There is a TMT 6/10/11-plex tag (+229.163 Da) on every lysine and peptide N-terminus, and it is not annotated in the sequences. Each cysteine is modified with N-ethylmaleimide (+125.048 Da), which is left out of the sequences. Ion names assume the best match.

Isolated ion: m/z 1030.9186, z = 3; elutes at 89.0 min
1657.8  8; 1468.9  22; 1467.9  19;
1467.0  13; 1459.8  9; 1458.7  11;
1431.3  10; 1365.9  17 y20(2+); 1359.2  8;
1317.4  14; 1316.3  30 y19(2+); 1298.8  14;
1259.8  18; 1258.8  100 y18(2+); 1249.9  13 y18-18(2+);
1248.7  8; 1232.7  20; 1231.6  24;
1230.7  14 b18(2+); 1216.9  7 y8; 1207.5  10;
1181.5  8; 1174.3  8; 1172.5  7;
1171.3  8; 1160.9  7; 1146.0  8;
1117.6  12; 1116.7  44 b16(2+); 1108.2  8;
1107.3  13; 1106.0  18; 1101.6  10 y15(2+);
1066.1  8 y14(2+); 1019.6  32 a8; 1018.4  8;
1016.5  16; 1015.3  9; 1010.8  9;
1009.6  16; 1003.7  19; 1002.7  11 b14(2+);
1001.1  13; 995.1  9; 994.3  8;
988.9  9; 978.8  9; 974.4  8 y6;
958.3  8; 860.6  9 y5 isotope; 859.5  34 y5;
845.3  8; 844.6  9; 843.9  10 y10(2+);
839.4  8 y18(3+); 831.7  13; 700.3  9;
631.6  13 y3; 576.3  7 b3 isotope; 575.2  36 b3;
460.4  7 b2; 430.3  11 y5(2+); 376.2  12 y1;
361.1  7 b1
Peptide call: MVN(deam)SNLASVEELKEIDVEVRK
How sure: 0.95
Close rivals: nothing close
Modifications: deamidation on N3
Precursor error: +2.9 ppm
Intensity explained: 48%
Source protein: Pyruvate dehydrogenase E1 component subunit alpha, somatic form, mitochondrial (Pdha1, P35486)
Position in protein: 324-344
Protein's organism: Mus musculus
Residues whose order the peaks leave open: S4-L6, S8-E11, L12-K13, V17-E18, V19-R20

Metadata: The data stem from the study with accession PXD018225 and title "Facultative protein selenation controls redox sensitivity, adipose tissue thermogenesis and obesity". The sample material stems from Mus musculus. For digestion, trypsin was used. Peptides were fragmented with CID and the spectra were recorded on LTQ Orbitrap Velos. Fragments were measured at unit resolution, so match them within 0.5 m/z.